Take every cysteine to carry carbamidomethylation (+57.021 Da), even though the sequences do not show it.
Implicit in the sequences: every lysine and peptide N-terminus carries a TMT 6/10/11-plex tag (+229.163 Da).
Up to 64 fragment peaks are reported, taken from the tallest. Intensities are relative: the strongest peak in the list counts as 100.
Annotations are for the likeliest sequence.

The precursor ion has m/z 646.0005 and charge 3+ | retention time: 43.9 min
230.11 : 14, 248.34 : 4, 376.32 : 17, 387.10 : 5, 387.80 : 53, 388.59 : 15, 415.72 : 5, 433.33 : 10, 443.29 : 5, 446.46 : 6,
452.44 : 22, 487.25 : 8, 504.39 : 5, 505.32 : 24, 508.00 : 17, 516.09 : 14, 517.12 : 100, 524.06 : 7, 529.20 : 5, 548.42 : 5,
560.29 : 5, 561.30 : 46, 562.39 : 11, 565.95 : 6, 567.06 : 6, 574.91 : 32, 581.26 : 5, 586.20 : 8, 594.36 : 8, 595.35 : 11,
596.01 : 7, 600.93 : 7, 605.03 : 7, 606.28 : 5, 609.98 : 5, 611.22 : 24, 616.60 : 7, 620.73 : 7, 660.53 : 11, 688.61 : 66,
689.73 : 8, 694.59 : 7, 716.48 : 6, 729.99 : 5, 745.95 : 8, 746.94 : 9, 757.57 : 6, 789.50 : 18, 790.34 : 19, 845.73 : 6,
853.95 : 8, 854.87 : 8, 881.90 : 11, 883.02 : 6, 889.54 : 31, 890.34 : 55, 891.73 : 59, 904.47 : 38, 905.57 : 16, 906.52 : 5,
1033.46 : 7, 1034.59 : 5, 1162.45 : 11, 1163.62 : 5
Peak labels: 376.32: y1 | 387.80: y4 2+ | 452.44: y5 2+ | 505.32: y2 | 508.00: y6-H2O 2+ | 517.12: y6 2+ or b7 2+ | 561.30: b3 | 562.39: b3 isotope | 660.53: b4 | 688.61: y9 2+ | 716.48: b10 2+ | 745.95: y10 2+ | 757.57: y4-NH3 | 789.50: b5 | 904.47: b6 | 905.57: b6 isotope | 1033.46: b7 | 1034.59: b7 isotope | 1162.45: b8 | 1163.62: b8 isotope
Best candidate: SEDVEDEELREK (prob. 99%)
Molecular formula: C75[13C]8H136N18[15N]2O32
Calculated monoisotopic mass: 1934.9839 Da
Error: -2.2 ppm
Backbone bonds with an ion: 9 of 11
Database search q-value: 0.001

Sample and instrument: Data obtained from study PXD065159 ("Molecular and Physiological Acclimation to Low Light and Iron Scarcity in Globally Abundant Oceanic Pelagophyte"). Species sampled: Pelagomonas calceolata. Experimental condition: strain: CCMP1756; material: cells; medium: Aquil synthetic seawater; mixed conditions: iron replete, deplete and resupply at high and low light, day and night, plus pooled reference; fraction: 10. Enzyme: trypsin. Peptides were fragmented with CID and the spectra were recorded on LTQ Orbitrap Velos. Fragment m/z values are accurate only to about 0.5.